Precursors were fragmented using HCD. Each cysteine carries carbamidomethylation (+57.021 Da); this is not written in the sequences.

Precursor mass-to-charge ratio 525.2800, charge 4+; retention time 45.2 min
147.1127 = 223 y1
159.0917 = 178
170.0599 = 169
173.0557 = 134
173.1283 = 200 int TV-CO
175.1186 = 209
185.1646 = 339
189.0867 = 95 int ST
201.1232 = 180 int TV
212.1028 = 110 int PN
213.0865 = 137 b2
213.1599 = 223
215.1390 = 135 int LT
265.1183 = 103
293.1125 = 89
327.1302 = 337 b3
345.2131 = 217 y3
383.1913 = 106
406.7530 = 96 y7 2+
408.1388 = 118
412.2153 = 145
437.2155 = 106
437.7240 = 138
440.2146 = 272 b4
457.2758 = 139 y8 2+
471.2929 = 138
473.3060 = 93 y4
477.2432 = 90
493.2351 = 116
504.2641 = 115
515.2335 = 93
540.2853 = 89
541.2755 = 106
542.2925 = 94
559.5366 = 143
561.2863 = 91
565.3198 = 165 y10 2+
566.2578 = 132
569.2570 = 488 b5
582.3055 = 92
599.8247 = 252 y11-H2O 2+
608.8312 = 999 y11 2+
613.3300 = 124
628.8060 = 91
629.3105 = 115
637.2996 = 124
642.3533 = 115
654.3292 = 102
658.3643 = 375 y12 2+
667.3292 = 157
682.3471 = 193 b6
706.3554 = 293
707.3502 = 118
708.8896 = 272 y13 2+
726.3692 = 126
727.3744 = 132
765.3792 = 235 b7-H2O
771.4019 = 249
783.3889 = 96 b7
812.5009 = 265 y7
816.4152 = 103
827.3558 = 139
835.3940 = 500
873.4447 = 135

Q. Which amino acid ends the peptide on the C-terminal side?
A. K (lysine).

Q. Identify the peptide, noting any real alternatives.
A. PDNIELTVSTDTPNKKPTK (99%)

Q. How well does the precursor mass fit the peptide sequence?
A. The calculated m/z comes out at 525.2811, for an error of -2.1 ppm.

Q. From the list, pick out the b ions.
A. b2, b3, b4, b5, b6 and b7.